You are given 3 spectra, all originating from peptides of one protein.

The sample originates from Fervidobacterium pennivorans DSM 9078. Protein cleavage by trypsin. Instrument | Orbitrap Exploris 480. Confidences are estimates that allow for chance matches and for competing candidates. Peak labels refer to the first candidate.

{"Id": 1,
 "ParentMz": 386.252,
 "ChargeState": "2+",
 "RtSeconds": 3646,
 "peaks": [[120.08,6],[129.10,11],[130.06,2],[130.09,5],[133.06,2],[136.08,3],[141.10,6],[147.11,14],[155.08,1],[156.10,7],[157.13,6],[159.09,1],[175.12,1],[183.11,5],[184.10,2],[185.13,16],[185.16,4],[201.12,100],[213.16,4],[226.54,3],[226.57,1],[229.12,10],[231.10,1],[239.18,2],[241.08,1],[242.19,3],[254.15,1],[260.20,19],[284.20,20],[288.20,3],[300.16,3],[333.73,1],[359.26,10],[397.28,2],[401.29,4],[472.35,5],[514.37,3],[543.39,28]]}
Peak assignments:
y1 +K: 147.11
y2 +L: 260.20
y3 +V: 359.26
y4 +I: 472.35
y5 +A: 543.39
b2 +DI: 229.12
b3 +A: 300.16
y1-H2O: 129.10
y1-NH3: 130.09
y2-H2O: 242.19
a2: 201.12
internal IA-CO: 157.13
internal IA: 185.13
internal IV-CO: 185.16
internal IV: 213.16
internal AIV: 284.20
internal IAIV: 397.28
Shortlist:
- DIAIVLK - 99%

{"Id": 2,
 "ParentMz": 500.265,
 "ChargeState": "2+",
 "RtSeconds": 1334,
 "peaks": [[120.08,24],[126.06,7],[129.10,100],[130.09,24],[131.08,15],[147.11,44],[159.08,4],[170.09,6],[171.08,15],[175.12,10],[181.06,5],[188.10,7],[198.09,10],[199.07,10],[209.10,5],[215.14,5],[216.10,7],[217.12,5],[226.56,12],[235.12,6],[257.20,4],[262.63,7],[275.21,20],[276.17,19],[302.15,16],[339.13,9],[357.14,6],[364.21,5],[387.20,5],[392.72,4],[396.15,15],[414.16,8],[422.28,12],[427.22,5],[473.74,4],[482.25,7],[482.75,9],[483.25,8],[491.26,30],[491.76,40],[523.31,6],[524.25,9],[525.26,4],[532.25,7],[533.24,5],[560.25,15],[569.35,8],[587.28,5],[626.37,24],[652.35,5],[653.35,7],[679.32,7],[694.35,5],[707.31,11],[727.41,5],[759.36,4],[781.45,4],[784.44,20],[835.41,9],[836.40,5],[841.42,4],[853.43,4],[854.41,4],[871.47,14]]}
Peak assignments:
y1 +K: 147.11
y2 +K: 275.21
y3 +F: 422.28
y4 +F: 569.35
y5 +G: 626.37
y6 +T: 727.41
y6++: 364.21
y7 +G: 784.44
y7++: 392.72
y8 +S: 871.47
b2 +QS: 216.10
y1-H2O: 129.10
y1-NH3: 130.09
y2-H2O: 257.20
b2-H2O: 198.09
b2-NH3: 199.07
b4-NH3: 357.14
b5-NH3: 414.16
b6-H2O: 560.25
b7-H2O: 707.31
b8-H2O: 835.41
b8-NH3: 836.40
a2: 188.10
prec-H2O++: 491.26
prec-NH3++: 491.76
internal GT-CO: 131.08
internal GT: 159.08
internal FK: 276.17
immonium F: 120.08
Shortlist:
- QSGTGFFKK - 99%

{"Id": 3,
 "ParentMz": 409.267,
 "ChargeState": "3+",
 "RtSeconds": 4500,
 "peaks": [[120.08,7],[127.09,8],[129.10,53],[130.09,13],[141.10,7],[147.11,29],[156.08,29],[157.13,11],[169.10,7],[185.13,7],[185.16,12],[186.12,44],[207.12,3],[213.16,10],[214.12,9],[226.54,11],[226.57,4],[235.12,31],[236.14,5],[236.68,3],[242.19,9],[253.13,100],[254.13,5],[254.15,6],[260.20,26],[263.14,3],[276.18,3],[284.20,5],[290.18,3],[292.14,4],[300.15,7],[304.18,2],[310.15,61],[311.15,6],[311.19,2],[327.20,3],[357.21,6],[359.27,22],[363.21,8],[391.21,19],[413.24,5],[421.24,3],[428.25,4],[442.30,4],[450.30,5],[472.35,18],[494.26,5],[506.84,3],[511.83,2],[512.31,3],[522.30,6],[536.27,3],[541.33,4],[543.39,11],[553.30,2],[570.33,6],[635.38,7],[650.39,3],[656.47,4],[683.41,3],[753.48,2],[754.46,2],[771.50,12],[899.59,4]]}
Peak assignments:
y1 +K: 147.11
y2 +L: 260.20
y3 +V: 359.27
y4 +I: 472.35
y4++: 236.68
y5 +A: 543.39
y6 +I: 656.47
y7 +D: 771.50
y8 +K: 899.59
y8++: 450.30
y9++ +L: 506.84
b2 +NV: 214.12
b3 +L: 327.20
b5 +KD: 570.33
b6 +I: 683.41
y1-H2O: 129.10
y1-NH3: 130.09
y2-H2O: 242.19
y7-H2O: 753.48
b5-NH3: 553.30
a2: 186.12
internal AIV: 284.20
internal DIA: 300.15
internal LKD: 357.21
internal DIAI: 413.24
internal KDIA: 428.25
Shortlist:
- NVLKDIAIVLK - 99%

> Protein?
Cell division protein FtsA (Ferpe_0379, H9UAH6).

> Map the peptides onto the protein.
NVLKDIAIVLK (238-248), DIAIVLK (242-248), QSGTGFFKK (408-416).

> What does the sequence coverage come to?
A total of 20 of 426 residues (5%).